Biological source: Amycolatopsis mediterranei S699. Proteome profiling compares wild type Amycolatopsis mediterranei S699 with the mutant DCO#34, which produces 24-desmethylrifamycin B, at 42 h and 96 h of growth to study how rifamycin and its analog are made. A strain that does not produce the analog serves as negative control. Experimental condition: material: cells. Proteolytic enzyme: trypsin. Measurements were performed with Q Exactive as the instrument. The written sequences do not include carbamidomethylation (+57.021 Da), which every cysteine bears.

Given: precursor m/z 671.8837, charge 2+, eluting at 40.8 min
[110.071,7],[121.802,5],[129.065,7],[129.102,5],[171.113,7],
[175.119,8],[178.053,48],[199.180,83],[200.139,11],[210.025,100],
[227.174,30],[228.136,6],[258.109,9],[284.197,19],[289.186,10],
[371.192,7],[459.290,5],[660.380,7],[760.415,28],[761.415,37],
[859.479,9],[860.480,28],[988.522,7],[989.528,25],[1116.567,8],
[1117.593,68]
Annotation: y(1)-H2O 129.102, a(2) 199.180, y(2)-H2O 200.139, b(2) 227.174, int. GAE 258.109, b(3) 284.197, y(3) 289.186, int. LGAE 371.192, y(5) 459.290, y(8) 760.415, y(9) 859.479, y(10) 988.522, y(12) 1116.567
Candidate: LLGAEVTAEAVAAK
Probability correct: 99%
Mods: none
Elemental formula: C59H103N15O20
Calculated monoisotopic mass: 1341.7504 Da
Mass error: +1.8 ppm
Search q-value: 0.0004
Protein match: Glycosyl transferase (RAM_04625, A0A9R0NRP5)
Stretches of unproven order: T7-E9, A10-V11, A12-K14